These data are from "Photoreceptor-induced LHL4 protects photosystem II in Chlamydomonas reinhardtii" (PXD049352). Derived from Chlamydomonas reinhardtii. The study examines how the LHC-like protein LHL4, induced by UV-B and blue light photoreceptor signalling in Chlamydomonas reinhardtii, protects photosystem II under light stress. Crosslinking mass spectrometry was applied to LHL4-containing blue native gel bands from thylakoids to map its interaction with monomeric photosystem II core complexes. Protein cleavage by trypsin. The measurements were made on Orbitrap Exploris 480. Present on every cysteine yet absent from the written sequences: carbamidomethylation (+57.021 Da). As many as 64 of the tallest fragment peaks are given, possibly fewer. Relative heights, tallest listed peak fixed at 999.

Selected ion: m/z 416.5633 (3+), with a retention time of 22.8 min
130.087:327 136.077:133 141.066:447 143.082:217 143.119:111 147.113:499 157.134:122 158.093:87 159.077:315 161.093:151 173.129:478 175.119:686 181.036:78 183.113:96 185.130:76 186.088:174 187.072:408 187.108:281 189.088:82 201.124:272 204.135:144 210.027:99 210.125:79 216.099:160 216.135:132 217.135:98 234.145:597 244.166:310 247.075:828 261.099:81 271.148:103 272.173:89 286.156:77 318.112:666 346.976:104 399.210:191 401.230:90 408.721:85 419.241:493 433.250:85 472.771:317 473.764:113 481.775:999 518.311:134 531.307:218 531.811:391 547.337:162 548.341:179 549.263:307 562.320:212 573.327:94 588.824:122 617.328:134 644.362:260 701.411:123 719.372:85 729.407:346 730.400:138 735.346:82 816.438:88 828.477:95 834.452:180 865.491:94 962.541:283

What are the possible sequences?
ADVPFRKAESK
Est. probability: 99%

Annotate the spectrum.
- 130.087: y1-NH3
- 147.113: y1
- 159.077: a2
- 187.072: b2
- 216.135: y2-H2O
- 234.145: y2
- 401.230: internal PFR
- 433.250: y7^2
- 472.771: y8-H2O^2
- 481.775: y8^2
- 531.307: y9^2
- 562.320: y5
- 588.824: y10^2
- 729.407: internal PFRKAE
- 865.491: y7
- 962.541: y8

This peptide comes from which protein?
Photosystem II CP47 reaction center protein (psbB, P37255), residues 379 to 389.